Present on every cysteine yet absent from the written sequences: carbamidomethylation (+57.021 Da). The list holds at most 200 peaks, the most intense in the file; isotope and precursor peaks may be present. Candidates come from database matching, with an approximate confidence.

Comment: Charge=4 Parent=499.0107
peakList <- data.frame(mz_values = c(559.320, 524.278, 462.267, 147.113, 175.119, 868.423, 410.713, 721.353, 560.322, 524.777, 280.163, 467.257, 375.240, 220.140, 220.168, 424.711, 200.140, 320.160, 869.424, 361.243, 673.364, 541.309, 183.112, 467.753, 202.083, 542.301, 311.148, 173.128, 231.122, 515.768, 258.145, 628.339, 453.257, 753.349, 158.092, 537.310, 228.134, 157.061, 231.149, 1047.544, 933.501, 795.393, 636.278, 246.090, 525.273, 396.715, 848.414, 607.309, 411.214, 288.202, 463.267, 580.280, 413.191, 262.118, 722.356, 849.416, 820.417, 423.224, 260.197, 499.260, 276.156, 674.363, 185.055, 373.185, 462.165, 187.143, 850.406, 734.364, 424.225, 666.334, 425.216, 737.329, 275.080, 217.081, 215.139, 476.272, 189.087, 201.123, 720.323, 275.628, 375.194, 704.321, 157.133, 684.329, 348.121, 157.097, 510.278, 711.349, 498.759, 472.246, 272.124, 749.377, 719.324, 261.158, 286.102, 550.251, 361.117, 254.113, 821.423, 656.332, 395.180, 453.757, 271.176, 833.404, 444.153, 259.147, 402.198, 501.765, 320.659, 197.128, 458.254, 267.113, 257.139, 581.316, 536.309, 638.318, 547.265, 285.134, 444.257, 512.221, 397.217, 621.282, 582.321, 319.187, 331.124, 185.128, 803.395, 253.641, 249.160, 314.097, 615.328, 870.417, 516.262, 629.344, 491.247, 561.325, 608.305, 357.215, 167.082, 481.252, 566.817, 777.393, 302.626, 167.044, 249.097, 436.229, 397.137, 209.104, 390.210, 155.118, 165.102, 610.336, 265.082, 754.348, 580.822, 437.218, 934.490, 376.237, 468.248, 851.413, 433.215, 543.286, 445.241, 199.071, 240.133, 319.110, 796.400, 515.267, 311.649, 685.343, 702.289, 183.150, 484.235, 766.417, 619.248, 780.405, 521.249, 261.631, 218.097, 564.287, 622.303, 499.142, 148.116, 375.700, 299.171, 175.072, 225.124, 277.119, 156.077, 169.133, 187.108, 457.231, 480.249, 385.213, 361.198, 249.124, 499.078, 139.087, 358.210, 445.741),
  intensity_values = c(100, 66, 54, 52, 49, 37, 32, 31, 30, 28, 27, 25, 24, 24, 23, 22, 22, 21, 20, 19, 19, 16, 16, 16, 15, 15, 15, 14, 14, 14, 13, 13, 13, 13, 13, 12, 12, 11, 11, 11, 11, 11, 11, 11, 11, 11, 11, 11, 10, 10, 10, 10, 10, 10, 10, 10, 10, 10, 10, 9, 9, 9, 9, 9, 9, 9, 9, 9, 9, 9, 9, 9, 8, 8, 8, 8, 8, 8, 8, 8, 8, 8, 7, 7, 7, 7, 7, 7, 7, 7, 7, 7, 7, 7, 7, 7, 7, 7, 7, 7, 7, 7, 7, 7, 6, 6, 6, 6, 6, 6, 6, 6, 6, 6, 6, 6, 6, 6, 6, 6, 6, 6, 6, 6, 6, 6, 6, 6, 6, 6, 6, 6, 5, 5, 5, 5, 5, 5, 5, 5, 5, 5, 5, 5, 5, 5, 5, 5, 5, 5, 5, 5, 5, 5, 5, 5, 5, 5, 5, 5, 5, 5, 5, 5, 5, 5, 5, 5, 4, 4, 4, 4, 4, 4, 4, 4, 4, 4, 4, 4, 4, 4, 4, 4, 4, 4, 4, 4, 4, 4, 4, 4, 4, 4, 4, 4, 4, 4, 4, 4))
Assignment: AKHFQHALNICNPSSLR - 99%
PTMs: only the fixed ones
Elemental formula: C86H137N29O24S
Calculated monoisotopic mass: 1992.0112 Da
Error: +1.3 ppm
Explained intensity: 42%
Bond coverage: 13 of 16
Protein: Putative cell division cycle ATPase (PF07_0047, P46468)
Position in protein: 906-922
Organism: Plasmodium falciparum
Neutral mass: 1992.014 Da
Peak identities: 157.061 SS-18 internal, 157.133 AL-28 internal, 158.092 y1-17, 173.128 SL-28 internal, 175.072 SS internal, 175.119 y1, 183.112 b2-17, 185.128 AL internal, 200.140 b2, 201.123 SL internal, 209.104 HA internal, 228.134 LN internal, 254.113 PSS-18 internal, 257.139 HF-28 internal, 271.176 y2-17, 272.124 PSS internal, 275.080 CN internal, 280.163 y5^2+, 285.134 HF internal, 288.202 y2, 299.171 ALN internal, 319.187 b3-18, 358.210 y3-17, 375.194 b6^2+, 375.240 y3, 402.198 b7-17^2+, 410.713 b7^2+, 411.214 b7^2+ 13C, 413.191 HFQ internal, 436.229 HALN internal, 444.257 y4-18, 445.241 y4-17, 458.254 b8-18^2+, 462.267 y4, 463.267 y4 13C, 467.257 b8^2+, 481.252 y16^4+, 515.267 b9-18^2+, 515.768 b9-17^2+, 524.278 b9^2+, 524.777 b9^2+ 13C, 541.309 y5-18, 542.301 y5-17, 550.251 HFQH internal, 559.320 y5, 560.322 y5 13C, 561.325 y5 13C2, 580.822 b10^2+, 656.332 y6-17, 673.364 y6, 674.363 y6 13C, 749.377 b6, 803.395 b7-17, 820.417 b7, 821.423 b7 13C, 833.404 y7, 933.501 b8, 1047.544 b9

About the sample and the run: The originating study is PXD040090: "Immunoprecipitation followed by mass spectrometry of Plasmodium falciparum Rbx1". Sample origin: Plasmodium falciparum 3D7. The protein sample was treated with trypsin for digestion. The mass spectrometer used was Q Exactive HF, with HCD as the fragmentation method.